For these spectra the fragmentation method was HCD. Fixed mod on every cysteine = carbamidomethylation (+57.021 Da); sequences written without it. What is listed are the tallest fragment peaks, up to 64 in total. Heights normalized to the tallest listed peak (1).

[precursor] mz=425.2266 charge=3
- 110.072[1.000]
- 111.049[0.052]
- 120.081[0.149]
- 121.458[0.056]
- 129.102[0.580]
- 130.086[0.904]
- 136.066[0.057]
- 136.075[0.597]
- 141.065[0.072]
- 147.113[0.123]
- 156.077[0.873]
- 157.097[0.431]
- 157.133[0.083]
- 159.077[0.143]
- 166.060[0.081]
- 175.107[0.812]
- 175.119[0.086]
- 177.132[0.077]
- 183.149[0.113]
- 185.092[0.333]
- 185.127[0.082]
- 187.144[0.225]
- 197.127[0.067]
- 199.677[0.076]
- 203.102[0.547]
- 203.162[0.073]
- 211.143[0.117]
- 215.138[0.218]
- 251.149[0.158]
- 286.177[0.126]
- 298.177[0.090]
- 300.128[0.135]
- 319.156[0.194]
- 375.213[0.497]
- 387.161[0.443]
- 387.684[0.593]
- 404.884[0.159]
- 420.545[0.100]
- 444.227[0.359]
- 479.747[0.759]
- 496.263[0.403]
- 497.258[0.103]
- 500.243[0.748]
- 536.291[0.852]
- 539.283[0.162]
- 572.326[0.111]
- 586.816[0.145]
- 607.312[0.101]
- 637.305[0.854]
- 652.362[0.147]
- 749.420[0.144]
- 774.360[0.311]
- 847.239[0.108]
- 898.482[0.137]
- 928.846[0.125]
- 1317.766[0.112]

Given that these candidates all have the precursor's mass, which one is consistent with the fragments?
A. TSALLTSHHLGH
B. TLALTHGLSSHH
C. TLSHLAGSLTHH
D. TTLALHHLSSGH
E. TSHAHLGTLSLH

Option D: TTLALHHLSSGH. Compare the matched b and y ions: 2 for A, 8 for B, 3 for C, 13 for D and 2 for E.

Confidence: very strong
Peak assignments:
ion	m/z
imm. H	110.072
y1	156.077
y6	637.305
y10++	536.291
a2	175.107
y9++	479.747
y5	500.243
y7++	387.684
b2	203.102
y4	387.161
y8++	444.227
b2-H2O	185.092
y7	774.360
internal-TL-CO	187.144
internal-TL	215.138
y6++	319.156
internal-LH	251.149
y11++	586.816
y3	300.128
internal-TLA	286.177
b3-H2O	298.177
internal-LA-CO	157.133
internal-LA	185.127
internal-TL-H2O	197.127